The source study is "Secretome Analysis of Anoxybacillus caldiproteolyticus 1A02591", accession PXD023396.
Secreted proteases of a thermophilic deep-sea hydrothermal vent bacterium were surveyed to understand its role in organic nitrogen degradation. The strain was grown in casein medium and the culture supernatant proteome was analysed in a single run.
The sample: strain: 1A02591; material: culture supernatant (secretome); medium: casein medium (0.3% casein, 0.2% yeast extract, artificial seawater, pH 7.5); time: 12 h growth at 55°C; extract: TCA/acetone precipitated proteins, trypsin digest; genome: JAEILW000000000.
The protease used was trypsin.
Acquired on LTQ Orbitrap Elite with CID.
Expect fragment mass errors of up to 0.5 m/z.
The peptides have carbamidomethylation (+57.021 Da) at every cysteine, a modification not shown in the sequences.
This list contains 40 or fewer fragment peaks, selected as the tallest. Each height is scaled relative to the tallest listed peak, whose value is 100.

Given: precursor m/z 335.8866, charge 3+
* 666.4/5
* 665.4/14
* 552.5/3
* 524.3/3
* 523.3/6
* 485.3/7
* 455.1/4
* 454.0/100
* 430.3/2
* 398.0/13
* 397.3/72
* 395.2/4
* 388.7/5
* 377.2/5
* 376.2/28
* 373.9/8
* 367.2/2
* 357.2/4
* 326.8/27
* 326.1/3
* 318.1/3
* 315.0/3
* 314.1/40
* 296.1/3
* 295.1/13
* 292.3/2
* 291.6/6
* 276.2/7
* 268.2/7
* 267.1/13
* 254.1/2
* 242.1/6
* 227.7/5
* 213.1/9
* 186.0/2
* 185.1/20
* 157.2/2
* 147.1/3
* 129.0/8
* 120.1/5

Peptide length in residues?
9 residues.

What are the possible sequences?
VIKPNPPIK
Reliability: confident

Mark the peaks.
129.0 is y1-H2O | 147.1 is y1 | 185.1 is a2 | 213.1 is b2 | 227.7 is y4 2+ | 242.1 is y2-H2O | 357.2 is y3 | 373.9 is b7 2+ | 397.3 is y7 2+ | 430.3 is b8 2+ | 454.0 is y8 2+ | 552.5 is b5 | 665.4 is y6 | 666.4 is y6 M+1

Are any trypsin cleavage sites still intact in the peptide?
No.